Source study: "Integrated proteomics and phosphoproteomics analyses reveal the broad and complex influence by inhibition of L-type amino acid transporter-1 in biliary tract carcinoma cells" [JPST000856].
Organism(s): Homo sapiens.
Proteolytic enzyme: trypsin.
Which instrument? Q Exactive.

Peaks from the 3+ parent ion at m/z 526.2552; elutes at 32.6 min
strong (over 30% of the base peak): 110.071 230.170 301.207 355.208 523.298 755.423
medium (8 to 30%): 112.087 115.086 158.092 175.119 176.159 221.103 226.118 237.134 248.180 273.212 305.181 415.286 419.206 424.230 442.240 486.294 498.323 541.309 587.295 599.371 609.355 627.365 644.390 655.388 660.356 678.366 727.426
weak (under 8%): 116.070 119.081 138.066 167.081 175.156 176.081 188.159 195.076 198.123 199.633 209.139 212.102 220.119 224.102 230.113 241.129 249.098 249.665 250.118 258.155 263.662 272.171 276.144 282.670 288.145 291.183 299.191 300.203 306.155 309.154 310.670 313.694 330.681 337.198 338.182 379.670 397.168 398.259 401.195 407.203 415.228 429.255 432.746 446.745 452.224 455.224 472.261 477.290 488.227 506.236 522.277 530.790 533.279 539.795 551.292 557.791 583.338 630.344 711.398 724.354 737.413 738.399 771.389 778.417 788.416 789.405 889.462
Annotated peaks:
mz,ion
175.119,y1
419.206,y3
301.207,b1
398.259,b2
627.365,b4
755.423,b5
446.745,b6^2
158.092,y1-17
258.155,y2-64
355.208,y3-64
401.195,y3-18
488.227,y4-98
587.295,y5-98
724.354,y6-98
609.355,b4-18
737.413,b5-18
738.399,b5-17
530.790,b8-98^2
273.212,a1
498.323,a3
599.371,a4
727.426,a5
455.224,int PQTQ
110.071,immonium H
112.087,immonium R-17
230.170,cleaved tag
Peptide: [TMT6plex]-APQTQHVS[Phospho]PM[Oxidation]R, probability 0.99
PTMs: a TMT 6/10/11-plex tag on the N-terminus, phosphorylation on S8 and oxidation on M10
Theoretical neutral mass: 1575.7432 Da
Mass error: +0.4 ppm
Bonds covered: 7 of 10
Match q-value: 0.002
Protein match: Elongation factor 1-delta (EEF1D, P29692)
Protein positions: 126-136
Specificity: one end was not made by the enzyme
Residues the ladder does not order: Q3-T4, V7-S8, P9-M10